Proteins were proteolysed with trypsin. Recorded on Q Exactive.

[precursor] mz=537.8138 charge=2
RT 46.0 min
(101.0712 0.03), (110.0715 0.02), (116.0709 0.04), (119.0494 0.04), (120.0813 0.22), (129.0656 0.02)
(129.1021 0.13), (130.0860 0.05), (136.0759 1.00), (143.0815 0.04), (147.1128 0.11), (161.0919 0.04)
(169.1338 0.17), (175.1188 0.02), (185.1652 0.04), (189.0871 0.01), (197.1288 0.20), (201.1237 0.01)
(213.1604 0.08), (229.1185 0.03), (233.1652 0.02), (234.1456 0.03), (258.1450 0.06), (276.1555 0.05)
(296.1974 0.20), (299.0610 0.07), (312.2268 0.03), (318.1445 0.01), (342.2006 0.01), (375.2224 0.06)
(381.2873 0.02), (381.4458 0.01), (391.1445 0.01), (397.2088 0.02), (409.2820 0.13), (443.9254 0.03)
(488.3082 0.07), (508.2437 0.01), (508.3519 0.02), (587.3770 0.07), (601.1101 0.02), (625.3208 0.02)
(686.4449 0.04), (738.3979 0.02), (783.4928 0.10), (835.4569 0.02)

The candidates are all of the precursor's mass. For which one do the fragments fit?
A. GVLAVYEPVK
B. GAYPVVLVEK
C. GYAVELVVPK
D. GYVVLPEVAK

Best fit: B

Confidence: almost certain, 99%
Labelled peaks:
* 101.0712 = a2
* 129.0656 = b2
* 129.1021 = y1-18
* 130.0860 = y1-17
* 136.0759 = imm(Y)
* 147.1128 = y1
* 169.1338 = int PV-28
* 185.1652 = int VL-28
* 197.1288 = int PV
* 201.1237 = int VE-28
* 213.1604 = int VL
* 229.1185 = int VE
* 258.1450 = y2-18
* 276.1555 = y2
* 296.1974 = int PVV
* 312.2268 = int VVL
* 342.2006 = int LVE
* 375.2224 = y3
* 409.2820 = int PVVL
* 488.3082 = y4
* 508.3519 = int PVVLV
* 587.3770 = y5
* 686.4449 = y6
* 783.4928 = y7